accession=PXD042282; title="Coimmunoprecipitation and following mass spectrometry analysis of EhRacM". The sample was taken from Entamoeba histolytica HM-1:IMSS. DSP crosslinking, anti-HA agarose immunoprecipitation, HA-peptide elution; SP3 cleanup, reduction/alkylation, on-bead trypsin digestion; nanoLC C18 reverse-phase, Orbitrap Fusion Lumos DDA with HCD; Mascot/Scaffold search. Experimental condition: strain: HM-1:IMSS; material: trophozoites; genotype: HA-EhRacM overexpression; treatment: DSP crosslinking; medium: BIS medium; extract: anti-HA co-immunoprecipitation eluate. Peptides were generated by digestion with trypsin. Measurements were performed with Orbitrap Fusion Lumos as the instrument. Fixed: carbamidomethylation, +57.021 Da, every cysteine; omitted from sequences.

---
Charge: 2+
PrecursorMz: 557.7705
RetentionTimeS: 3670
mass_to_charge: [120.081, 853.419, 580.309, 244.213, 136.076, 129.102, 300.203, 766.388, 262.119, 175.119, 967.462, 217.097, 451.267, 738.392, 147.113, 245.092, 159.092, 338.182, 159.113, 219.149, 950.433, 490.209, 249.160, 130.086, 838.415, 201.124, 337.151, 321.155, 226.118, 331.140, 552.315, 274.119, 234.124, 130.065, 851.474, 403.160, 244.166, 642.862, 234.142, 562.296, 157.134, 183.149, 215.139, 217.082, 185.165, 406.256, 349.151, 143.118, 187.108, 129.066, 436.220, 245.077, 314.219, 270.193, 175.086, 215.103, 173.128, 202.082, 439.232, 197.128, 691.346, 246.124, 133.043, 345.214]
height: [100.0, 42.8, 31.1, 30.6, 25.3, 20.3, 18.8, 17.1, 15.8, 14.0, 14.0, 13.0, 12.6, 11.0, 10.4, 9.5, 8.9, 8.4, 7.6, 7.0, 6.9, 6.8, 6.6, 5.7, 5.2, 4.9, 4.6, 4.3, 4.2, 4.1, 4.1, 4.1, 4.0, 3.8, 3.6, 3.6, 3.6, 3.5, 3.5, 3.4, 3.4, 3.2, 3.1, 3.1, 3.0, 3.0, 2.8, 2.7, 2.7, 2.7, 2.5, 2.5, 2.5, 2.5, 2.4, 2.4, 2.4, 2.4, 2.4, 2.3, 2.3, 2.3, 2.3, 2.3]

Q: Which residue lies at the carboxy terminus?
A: R (arginine).

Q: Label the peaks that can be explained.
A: 120.08: imm(F); 136.08: imm(Y); 159.09: imm(W); 175.12: y1+; 202.08: internal-NS; 234.12: a2+; 245.09: b2-NH3+; 246.12: internal-SW-CO; 262.12: b2+; 274.12: internal-SW; 321.16: a3+; 331.14: b3-H2O+; 338.18: y2+; 349.15: b3+; 403.16: internal-SWE; 451.27: y3+; 562.30: y4-H2O+; 580.31: y4+; 766.39: y5+; 853.42: y6+; 950.43: y7-NH3+; 967.46: y7+

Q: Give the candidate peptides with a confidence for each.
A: FNSWEIYR [0.99]

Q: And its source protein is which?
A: Uncharacterized protein (EHI_114350, C4M8N0), residues 70 to 77.

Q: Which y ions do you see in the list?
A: y1, y2, y3, y4, y5, y6 and y7.

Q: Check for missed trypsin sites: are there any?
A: Count: 0.

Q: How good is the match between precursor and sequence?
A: theoretical_mz=557.7694; error=+1.9 ppm.